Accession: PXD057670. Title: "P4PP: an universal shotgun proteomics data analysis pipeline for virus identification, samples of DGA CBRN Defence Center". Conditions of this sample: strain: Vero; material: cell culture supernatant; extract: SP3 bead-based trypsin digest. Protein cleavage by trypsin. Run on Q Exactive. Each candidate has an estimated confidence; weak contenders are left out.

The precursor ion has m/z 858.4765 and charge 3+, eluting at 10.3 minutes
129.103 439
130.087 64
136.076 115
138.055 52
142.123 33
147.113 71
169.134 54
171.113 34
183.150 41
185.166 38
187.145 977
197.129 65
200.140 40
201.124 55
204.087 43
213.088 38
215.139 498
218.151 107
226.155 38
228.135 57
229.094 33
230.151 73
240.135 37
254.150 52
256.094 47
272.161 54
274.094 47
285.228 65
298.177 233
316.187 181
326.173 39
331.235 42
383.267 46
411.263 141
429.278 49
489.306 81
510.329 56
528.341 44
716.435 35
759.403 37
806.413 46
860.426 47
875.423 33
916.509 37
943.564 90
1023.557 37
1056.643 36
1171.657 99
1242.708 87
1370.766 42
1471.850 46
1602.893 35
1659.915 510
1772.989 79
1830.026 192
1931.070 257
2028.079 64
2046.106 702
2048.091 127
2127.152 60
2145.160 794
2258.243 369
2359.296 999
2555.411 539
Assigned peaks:
147.113	y1 +K
218.151	y2 +A
331.235	y3 +I
489.306	y5 +GT
716.435	y7 +NL
943.564	y9 +IN
1056.643	y10 +L
1171.657	y11 +D
1242.708	y12 +A
1471.850	y14 +TK
1602.893	y15 +M
1659.915	y16 +G
1772.989	y17 +I
1830.026	y18 +G
1931.070	y19 +T
2046.106	y20 +D
1023.557	y20 2+
2145.160	y21 +V
2258.243	y22 +L
2359.296	y23 +T
215.139	b2 +TL
316.187	b3 +T
429.278	b4 +L
528.341	b5 +V
759.403	b15 2+
129.103	y1-H2O
130.087	y1-NH3
200.140	y2-H2O
201.124	y2-NH3
2028.079	y20-H2O
2127.152	y21-H2O
197.129	b2-H2O
298.177	b3-H2O
411.263	b4-H2O
510.329	b5-H2O
187.145	a2
171.113	int(GI)
228.135	int(IN)
229.094	int(NN)
230.151	int(TK)
254.150	int(TGI-H2O)
272.161	int(TGI)
Peptide candidates: {"TLTLVDTGIGMTKADLINNLGTIAK": "50%", "TLTIVDTGIGMTKADLINNLGTIAK": "50%"}
Leucine and isoleucine cannot be told apart here.
Observed mass: 2572.408 Da